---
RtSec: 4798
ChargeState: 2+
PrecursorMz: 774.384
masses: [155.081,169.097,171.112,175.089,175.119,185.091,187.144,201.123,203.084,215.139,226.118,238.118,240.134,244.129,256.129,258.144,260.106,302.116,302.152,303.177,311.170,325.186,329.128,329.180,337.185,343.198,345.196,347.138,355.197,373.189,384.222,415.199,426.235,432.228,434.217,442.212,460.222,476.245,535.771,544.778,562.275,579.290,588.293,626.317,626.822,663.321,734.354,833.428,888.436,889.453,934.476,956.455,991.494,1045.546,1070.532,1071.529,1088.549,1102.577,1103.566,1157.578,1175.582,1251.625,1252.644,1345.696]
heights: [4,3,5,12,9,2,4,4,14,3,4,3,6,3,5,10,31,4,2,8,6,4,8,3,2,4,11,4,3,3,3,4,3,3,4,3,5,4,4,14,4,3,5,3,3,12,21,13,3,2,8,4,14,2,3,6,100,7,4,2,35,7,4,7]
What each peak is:
175.119: y(1)+
303.177: y(2)+
434.217: y(3)+
562.275: y(4)+
663.321: y(5)+
734.354: y(6)+
833.428: y(7)+
934.476: y(8)+
991.494: y(9)+
1088.549: y(10)+
544.778: y(10)++
1175.582: y(11)+
588.293: y(11)++
1345.696: y(13)+
203.084: b(2)+
260.106: b(3)+
373.189: b(4)+
460.222: b(5)+
1070.532: y(10)-H2O+
1071.529: y(10)-NH3+
535.771: y(10)-H2O++
1157.578: y(11)-H2O+
579.290: y(11)-H2O++
442.212: b(5)-H2O+
175.089: a(2)+
345.196: a(4)+
432.228: a(5)+
155.081: int PG
171.112: int GL
185.091: int SP
201.123: int LS
238.118: int PGT-H2O
240.134: int GLS-H2O
256.129: int PGT
258.144: int GLS
302.152: int MGL
329.180: int GTVA
355.197: int GLSP
426.235: int PGTVA
Ranked matches:
1. AMGLSPGTVATQMQR | 0.99
Elemental formula: C63H110N20O21S2 | Calculated mass: 1546.7596 Da | Share of listed intensity explained: 80% | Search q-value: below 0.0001 | Species: Ruegeria pomeroyi | Neutral mass: 1546.753 Da

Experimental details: Organisms in this study: Alteromonas macleodii and Ruegeria pomeroyi DSS-3. The sample: strain: DSS-3; material: cells; medium: acetate. Digestion protease: trypsin. For these measurements the instrument was Orbitrap Fusion.